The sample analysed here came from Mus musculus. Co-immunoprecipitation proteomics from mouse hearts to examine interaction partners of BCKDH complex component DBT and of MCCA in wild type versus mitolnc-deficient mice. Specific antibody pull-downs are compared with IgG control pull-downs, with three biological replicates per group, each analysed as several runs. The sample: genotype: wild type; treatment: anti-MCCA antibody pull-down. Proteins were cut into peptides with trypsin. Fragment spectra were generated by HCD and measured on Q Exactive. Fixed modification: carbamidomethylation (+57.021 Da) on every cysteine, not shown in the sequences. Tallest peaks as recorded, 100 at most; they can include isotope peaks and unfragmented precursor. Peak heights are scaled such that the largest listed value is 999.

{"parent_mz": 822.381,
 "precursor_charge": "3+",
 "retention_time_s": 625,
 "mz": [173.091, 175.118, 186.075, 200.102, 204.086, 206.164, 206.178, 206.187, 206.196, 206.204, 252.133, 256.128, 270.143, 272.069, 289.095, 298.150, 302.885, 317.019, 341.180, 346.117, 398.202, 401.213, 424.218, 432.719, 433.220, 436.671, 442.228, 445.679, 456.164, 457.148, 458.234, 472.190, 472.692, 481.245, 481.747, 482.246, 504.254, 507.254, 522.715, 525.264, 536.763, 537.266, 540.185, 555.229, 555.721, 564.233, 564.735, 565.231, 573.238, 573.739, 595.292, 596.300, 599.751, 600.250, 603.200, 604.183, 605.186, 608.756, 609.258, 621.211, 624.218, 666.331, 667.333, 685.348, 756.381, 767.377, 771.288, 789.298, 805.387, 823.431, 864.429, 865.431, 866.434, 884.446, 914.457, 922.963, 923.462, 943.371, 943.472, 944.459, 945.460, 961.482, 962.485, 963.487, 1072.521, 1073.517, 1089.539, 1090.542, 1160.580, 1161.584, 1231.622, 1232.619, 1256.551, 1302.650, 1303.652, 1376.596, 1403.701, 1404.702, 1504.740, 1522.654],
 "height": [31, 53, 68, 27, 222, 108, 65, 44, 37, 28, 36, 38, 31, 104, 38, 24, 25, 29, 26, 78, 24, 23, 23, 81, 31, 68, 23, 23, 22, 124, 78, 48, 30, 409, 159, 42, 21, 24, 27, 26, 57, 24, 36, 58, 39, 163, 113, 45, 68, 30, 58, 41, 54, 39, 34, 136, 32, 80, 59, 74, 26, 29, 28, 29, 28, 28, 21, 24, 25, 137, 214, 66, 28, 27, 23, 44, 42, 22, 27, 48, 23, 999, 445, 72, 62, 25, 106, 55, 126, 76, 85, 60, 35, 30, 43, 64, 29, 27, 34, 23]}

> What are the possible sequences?
1) QCGQM(+15.99)PATATTAAAQPPTAHGPER (99%)

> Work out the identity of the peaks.
173.091 int(AT)
175.118 y1
200.102 int(AQ)
252.133 int(PAT-H2O)
270.143 int(PAT)
272.069 b2-NH3
289.095 b2
298.150 y5^2+
341.180 int(PATA)
346.117 b3
401.213 y3
424.218 int(QPPT)
432.719 y8^2+
433.220 y8^2+ 13C
442.228 int(PATAT)
456.164 b4-H2O
457.148 b4-NH3
458.234 y4
481.245 y9^2+
481.747 y9^2+ 13C
482.246 y9^2+ 13C2
504.254 int(PPTAH)
536.763 y10-NH3^2+
537.266 y10-NH3^2+ 13C
595.292 y5
596.300 y5 13C
603.200 b5-H2O
604.183 b5-NH3
605.186 b5-NH3 13C
621.211 b5
666.331 y6
767.377 y7
771.288 b7-H2O
789.298 b7
864.429 y8
865.431 y8 13C
866.434 y8 13C2
914.457 y19-NH3^2+
922.963 y19^2+
923.462 y19^2+ 13C
943.371 b9-H2O
943.472 y9-H2O
944.459 y9-NH3
945.460 y9-NH3 13C
961.482 y9
962.485 y9 13C
963.487 y9 13C2
1072.521 y10-NH3
1073.517 y10-NH3 13C
1089.539 y10
1090.542 y10 13C
1160.580 y11
1161.584 y11 13C
1231.622 y12
1232.619 y12 13C
1302.650 y13
1303.652 y13 13C
1376.596 b14
1403.701 y14
1404.702 y14 13C
1504.740 y15

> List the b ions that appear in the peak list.
b2, b3, b5, b7 and b14.

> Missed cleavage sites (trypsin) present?
None present.

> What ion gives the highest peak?
The annotation at m/z 961.482 is y9, which stands for the last 9 residues (PPTAHGPER), charge 1+.

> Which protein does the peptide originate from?
BAG family molecular chaperone regulator 3 (Bag3, Q9JLV1), residues 153 to 176.